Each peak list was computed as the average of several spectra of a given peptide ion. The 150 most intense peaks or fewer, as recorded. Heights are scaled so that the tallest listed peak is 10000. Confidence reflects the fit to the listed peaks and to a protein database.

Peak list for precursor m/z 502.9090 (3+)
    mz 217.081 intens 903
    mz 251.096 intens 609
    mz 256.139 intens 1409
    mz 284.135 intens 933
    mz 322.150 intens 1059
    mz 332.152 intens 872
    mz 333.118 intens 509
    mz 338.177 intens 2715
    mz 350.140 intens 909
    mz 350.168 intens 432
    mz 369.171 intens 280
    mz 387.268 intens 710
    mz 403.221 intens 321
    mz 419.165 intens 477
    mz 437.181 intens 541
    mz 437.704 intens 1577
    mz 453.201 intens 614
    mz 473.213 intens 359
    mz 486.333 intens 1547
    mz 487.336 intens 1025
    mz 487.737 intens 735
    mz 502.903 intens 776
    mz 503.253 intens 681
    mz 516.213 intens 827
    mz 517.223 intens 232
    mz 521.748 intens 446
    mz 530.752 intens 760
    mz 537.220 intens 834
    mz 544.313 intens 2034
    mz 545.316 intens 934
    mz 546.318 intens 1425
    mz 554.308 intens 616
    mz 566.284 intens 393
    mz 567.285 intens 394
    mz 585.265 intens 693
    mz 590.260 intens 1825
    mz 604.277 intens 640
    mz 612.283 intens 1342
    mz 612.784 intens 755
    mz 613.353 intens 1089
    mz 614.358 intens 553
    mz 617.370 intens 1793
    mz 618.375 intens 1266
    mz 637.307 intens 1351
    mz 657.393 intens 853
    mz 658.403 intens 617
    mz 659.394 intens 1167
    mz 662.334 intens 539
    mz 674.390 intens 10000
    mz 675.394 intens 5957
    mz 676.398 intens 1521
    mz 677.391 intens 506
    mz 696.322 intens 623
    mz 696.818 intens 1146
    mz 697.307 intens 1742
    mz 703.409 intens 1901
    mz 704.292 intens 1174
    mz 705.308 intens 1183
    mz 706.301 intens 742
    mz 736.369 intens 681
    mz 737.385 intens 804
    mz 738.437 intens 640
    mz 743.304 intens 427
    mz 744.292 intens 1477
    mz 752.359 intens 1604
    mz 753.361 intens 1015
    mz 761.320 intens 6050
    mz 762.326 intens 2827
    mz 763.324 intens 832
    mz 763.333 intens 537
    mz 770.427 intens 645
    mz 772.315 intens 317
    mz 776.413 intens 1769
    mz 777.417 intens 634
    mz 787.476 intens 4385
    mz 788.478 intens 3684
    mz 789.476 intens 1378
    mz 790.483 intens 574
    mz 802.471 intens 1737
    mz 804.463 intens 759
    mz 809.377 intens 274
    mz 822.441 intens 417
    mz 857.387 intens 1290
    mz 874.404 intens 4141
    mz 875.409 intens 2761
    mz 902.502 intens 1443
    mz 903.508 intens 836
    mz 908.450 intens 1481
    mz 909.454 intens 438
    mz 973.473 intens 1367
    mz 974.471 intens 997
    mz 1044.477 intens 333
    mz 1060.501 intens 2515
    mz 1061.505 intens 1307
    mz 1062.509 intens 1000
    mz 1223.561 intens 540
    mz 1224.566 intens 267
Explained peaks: y2 at 338.18, y3 at 453.20, y4 at 590.26, y5 at 704.29, y6 at 761.32, y7 at 874.40, y7(2+) at 437.70, y8 at 973.47, y9 at 1060.50, y9(2+) at 530.75, y10 at 1223.56, y10(2+) at 612.28, b2 at 284.14, b10(2+) at 585.27, y6-H2O at 743.30, y6-NH3 at 744.29, y9-H2O(2+) at 521.75, y11-H2O(2+) at 696.32, b4-H2O at 516.21, a2 at 256.14, prec(3+) at 502.90, int YSV-H2O at 332.15, int YSV at 350.17, int WYS-H2O at 419.17, int WYS at 437.18, b4-H2O 13C at 517.22, y10(2+) 13C at 612.78, y6 13C at 762.33, y6 13C2 at 763.32, y6 13C2 at 763.33, y7 13C at 875.41, y8 13C at 974.47, y9 13C at 1061.51, y9 13C2 at 1062.51, y10 13C at 1224.57
Candidates, best first: {"PWYSVLGNHDYR": "almost certain"}
Formula: C70H95N19O19
Calculated mass: 1505.7052 Da
Matched intensity: 37%
Residues whose order the peaks leave open: P1-W2, Y11-R12

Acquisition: Taxon: Zea mays. The fragmentation method was CID.